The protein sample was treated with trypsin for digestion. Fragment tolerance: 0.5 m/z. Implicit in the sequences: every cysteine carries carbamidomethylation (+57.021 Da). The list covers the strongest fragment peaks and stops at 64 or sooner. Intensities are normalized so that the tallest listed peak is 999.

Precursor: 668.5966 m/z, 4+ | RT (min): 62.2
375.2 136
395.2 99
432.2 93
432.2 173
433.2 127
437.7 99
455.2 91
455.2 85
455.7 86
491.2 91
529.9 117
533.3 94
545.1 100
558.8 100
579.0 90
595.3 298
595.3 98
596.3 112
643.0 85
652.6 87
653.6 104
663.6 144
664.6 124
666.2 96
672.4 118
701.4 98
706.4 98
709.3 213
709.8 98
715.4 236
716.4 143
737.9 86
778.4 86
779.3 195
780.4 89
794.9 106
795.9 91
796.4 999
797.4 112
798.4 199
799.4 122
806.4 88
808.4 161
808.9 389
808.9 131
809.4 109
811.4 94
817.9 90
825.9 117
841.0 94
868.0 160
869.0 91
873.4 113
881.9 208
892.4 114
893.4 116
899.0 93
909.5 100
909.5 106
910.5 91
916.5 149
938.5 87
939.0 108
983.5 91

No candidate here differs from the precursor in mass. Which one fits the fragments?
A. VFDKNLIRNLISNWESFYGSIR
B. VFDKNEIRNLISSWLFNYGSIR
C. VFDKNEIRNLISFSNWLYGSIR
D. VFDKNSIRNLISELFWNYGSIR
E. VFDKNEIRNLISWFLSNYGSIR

Option E, VFDKNEIRNLISWFLSNYGSIR. Number of matched b and y ions: 7 for A, 10 for B, 9 for C, 8 for D and 16 for E.

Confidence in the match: confident
Marked peaks:
375.2,y3+
432.2,y4+
558.8,b9++
595.3,y5+
709.3,y6+
715.4,b6-H2O+ or b12++
778.4,y13++ or y7-H2O+
779.3,y7-NH3+
780.4,y7-NH3+ iso1
796.4,y7+
797.4,y7+ iso1
808.9,b13++
881.9,b14++
892.4,y8-NH3+
909.5,y8+
938.5,b15++